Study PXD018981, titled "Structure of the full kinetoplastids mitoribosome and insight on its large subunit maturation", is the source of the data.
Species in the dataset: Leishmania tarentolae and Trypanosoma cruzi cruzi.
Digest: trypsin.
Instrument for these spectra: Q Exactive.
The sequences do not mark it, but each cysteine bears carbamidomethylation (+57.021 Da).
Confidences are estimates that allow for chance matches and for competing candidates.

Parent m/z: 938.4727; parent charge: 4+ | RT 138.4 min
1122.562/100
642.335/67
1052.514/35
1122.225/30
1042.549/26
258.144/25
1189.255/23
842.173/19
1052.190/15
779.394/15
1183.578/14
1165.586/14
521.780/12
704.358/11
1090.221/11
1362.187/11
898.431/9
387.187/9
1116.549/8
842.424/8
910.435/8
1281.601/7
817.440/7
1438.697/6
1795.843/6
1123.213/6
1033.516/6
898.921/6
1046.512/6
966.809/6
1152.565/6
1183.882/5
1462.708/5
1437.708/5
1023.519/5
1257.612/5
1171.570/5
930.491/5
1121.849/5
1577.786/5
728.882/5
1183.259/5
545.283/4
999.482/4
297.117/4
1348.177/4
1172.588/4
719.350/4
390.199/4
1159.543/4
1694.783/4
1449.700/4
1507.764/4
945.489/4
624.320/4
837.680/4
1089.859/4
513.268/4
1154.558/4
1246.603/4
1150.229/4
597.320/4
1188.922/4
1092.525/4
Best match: SVAEPIGTVEQVRNAYQITEQGVEELMHPPSWR (0.99)
Molecular formula: C164H256N46O53S; Monoisotopic mass: 3749.8472 Da; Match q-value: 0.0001
Peak annotations: 258.144 -> b3, 387.187 -> b4, 390.199 -> y6 2+, 545.283 -> y4, 597.320 -> b6, 624.320 -> y5-H2O, 642.335 -> y5, 719.350 -> y12 2+, 779.394 -> y6, 898.431 -> y15 2+, 910.435 -> y7, 999.482 -> y25 3+, 1023.519 -> y8, 1052.190 -> y27 3+, 1089.859 -> y28 3+, 1122.225 -> y29 3+, 1122.562 -> y29 3+ M+1, 1152.565 -> y9, 1188.922 -> y31 3+, 1281.601 -> y10, 1437.708 -> y12, 1577.786 -> y27 2+, 1694.783 -> y14, 1795.843 -> y15